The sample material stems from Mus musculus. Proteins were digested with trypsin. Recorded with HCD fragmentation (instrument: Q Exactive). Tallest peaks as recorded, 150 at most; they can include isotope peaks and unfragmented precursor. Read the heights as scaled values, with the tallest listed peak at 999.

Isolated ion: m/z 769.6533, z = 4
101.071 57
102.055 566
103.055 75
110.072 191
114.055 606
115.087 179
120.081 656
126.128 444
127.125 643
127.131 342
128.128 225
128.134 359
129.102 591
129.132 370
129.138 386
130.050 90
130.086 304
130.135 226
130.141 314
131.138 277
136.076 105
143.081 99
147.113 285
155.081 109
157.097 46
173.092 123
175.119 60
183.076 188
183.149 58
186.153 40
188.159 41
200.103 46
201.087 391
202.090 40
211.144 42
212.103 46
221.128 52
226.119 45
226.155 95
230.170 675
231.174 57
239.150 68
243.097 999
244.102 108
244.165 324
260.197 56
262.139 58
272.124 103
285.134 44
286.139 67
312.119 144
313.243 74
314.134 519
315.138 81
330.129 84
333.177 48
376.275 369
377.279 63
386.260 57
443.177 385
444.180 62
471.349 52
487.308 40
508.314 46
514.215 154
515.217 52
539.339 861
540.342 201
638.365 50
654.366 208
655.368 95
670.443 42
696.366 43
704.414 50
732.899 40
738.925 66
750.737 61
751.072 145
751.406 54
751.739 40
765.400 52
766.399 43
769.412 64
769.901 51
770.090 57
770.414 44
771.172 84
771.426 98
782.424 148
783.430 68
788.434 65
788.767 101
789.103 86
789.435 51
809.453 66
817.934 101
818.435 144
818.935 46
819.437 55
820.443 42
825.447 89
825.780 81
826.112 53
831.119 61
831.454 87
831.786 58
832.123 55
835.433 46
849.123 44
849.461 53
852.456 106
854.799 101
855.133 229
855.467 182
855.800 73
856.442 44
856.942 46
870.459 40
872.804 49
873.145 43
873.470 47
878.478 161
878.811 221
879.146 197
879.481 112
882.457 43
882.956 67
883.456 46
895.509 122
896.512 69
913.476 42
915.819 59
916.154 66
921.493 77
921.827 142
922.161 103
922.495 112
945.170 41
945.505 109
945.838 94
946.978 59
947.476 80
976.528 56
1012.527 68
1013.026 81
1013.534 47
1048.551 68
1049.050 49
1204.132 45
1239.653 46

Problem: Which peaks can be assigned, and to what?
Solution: 376.275 = y1 +K[TMT6plex] | 539.339 = y2 +Y | 654.366 = y3 +D | 782.424 = y4 +Q | 895.509 = y5 +L | 817.934 = y11(2+) | 882.457 = y12(2+) +E | 946.978 = y13(2+) +E | 750.737 = y14(3+) +K[TMT6plex] | 788.434 = y15(3+) +L | 831.119 = y16(3+) +Q | 854.799 = y17(3+) +A | 878.478 = y18(3+) +A | 921.493 = y19(3+) +E | 945.170 = y20(3+) +A | 114.055 = b1 +[Acetyl]-A | 243.097 = b2 +E | 314.134 = b3 +A | 443.177 = b4 +E | 514.215 = b5 +A | 765.400 = b18(3+) | 286.139 = a3 | 115.087 = int AA-28 | 143.081 = int AA | 173.092 = int EA-28 | 183.076 = int EA-18 | 200.103 = int AQ | 201.087 = int EA | 272.124 = int AEA | 285.134 = int HF | 312.119 = int EAE-18 | 330.129 = int EAE | 471.349 = int LK[TMT6plex] | 487.308 = int K[TMT6plex]E | 670.443 = int AQLK[TMT6plex] | 101.071 = immonium Q | 102.055 = immonium E | 110.072 = immonium H | 120.081 = immonium F | 136.076 = immonium Y | 230.170 = tag ion | 126.128 = tag reporter | 127.125 = tag reporter | 127.131 = tag reporter | 128.128 = tag reporter | 128.134 = tag reporter | 129.132 = tag reporter | 129.138 = tag reporter | 130.135 = tag reporter | 130.141 = tag reporter | 131.138 = tag reporter | 202.090 = int EA isotope | 231.174 = tag ion isotope | 244.102 = b2 isotope | 315.138 = b3 isotope | 377.279 = y1 isotope | 444.180 = b4 isotope | 515.217 = b5 isotope | 540.342 = y2 isotope | 655.368 = y3 isotope | 751.072 = y14(3+) isotope | 751.406 = y14(3+) 2nd isotope | 751.739 = y14(3+) 3rd isotope | 783.430 = y4 isotope | 788.767 = y15(3+) isotope | 789.103 = y15(3+) 2nd isotope | 789.435 = y15(3+) 3rd isotope | 818.435 = y11(2+) isotope | 818.935 = y11(2+) 2nd isotope | 819.437 = y11(2+) 3rd isotope | 831.454 = y16(3+) isotope | 831.786 = y16(3+) 2nd isotope | 832.123 = y16(3+) 3rd isotope | 855.133 = y17(3+) isotope | 855.467 = y17(3+) 2nd isotope | 855.800 = y17(3+) 3rd isotope | 878.811 = y18(3+) isotope | 879.146 = y18(3+) 2nd isotope | 879.481 = y18(3+) 3rd isotope | 882.956 = y12(2+) isotope | 883.456 = y12(2+) 2nd isotope | 896.512 = y5 isotope | 921.827 = y19(3+) isotope | 922.161 = y19(3+) 2nd isotope | 922.495 = y19(3+) 3rd isotope | 945.505 = y20(3+) isotope | 945.838 = y20(3+) 2nd isotope | 947.476 = y13(2+) isotope

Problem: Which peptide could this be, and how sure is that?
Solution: [Acetyl]-AEAEAAQLK[TMT6plex]EEGNRHFQLQDYK[TMT6plex]
Confidence in the match: very strong

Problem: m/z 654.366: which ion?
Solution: The ion observed at m/z 654.366 is y3. It represents the last 3 residues (DYK), charge 1+.

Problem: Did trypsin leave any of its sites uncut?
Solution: missed=2; after K9 and R14.

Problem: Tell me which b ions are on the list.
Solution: b1, b2, b3, b4, b5 and b18.